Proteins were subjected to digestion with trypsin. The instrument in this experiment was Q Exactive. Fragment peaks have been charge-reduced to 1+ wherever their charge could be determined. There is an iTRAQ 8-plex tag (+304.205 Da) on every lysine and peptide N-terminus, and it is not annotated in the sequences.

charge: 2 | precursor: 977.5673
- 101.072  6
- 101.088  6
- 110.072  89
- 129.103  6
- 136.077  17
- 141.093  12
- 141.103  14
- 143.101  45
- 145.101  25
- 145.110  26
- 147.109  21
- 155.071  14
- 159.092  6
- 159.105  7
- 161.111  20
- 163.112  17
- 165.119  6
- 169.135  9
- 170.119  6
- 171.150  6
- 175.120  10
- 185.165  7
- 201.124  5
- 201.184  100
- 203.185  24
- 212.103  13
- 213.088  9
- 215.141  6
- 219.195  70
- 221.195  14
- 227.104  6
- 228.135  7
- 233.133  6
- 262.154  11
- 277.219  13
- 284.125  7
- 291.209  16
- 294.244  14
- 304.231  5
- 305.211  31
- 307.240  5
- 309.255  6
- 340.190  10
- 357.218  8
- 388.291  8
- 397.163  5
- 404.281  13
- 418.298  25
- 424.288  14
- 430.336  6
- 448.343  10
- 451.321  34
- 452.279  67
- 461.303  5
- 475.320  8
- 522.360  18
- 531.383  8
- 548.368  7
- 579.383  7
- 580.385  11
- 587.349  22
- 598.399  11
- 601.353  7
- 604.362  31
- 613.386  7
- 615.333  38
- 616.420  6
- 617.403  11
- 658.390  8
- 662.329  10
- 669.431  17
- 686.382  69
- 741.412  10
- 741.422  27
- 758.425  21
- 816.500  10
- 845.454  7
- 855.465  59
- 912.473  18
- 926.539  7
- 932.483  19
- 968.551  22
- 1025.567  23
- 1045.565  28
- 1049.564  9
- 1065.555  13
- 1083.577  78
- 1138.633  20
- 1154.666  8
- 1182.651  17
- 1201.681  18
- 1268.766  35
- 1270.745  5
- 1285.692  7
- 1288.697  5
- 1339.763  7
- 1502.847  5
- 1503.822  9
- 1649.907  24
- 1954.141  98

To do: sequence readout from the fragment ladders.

A neutral mass of 1953.120 Da follows from the precursor at m/z 977.5673 with charge 2+.

y series from the C-terminal end, starting value H2O + H+ (19.018):
y1 451.321: +432.303 = K(+304.21)
y2 522.360: +71.039 = A
y3 669.431: +147.071 = F
y4 816.500: +147.069 = F
y 1268.766: +452.266 = a stretch that the mass alone does not identify
y 1502.847: +234.081 = possibly A + Y, or F + S, or M(+15.99) + S
Spacing between the final y ion and MH+: 451.28 = F with the terminal +304.21

We read the b series from the N-terminus, starting from a proton (1.007):
b1 452.279: +451.272 = F with the terminal +304.21
b2 615.333: +163.054 = Y
b3 686.382: +71.049 = A
b5 912.473: +226.091 = possibly E + P
b6 1025.567: +113.094 = L/I
b7 1138.633: +113.066 = L/I
b8 1285.692: +147.059 = F
Subtract the last b ion from the whole peptide (MH+, less water): 650.42 = a stretch that the mass alone does not identify

The steps fix FYA[226.091]LLFFAK, where a mass stands for residues that they leave open. Read L as L or I.

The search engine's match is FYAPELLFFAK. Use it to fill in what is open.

Gap 226.091 -> PE (226.095)
Whole peptide: calculated 1953.123 Da, measured 1953.120.

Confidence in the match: firm, 99%
Peak identities:
136.077  Y immonium
305.211  intact tag
340.190  int(PEL)
424.288  a(1)
451.321  y(1)
452.279  b(1)
522.360  y(2)
587.349  a(2)
615.333  b(2)
658.390  a(3)
669.431  y(3)
686.382  b(3)
816.500  y(4)
912.473  b(5)
968.551  prec-18^2+
1025.567  b(6)
1138.633  b(7)
1154.666  y(7)-17
1268.766  y(8)
1285.692  b(8)
1502.847  y(10)
1503.822  b(10)
1954.141  prec